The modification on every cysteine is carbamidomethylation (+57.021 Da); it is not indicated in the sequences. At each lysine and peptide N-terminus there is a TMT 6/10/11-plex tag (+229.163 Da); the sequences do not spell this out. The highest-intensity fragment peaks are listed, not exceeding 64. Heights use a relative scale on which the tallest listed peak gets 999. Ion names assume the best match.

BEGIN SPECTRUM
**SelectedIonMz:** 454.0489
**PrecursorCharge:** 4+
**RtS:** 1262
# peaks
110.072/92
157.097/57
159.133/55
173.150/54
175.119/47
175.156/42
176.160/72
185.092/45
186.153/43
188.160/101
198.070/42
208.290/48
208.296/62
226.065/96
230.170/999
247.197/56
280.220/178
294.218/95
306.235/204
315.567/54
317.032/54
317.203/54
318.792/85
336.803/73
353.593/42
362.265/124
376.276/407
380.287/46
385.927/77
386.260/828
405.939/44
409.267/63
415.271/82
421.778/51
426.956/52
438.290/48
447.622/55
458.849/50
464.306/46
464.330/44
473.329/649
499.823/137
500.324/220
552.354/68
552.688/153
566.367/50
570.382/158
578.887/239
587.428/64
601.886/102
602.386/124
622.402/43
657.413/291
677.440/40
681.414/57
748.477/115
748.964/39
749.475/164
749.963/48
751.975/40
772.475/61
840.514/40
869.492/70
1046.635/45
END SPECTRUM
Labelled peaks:
y1: 376.276
y2: 473.329
y3: 570.382
y4: 657.413
y6: 869.492
b1: 587.428
b1(2+): 294.218
b2(3+): 315.567
b4(2+): 578.887
b4(3+): 386.260
b5(2+): 622.402
b5(3+): 415.271
b6(3+): 447.622
b2-NH3(2+): 464.330
whole tag: 230.170
Proposed sequence: KKPDSPPK
Match probability: 99%
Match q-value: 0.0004 | Taxon: Homo sapiens | Order taken from the database: P3-D4

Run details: The sample comes from Homo sapiens. The sample: run type: fraction series; material: cells; fraction: 7. For digestion, trypsin was used. Peptides were fragmented with HCD and the spectra were recorded on Q Exactive HF.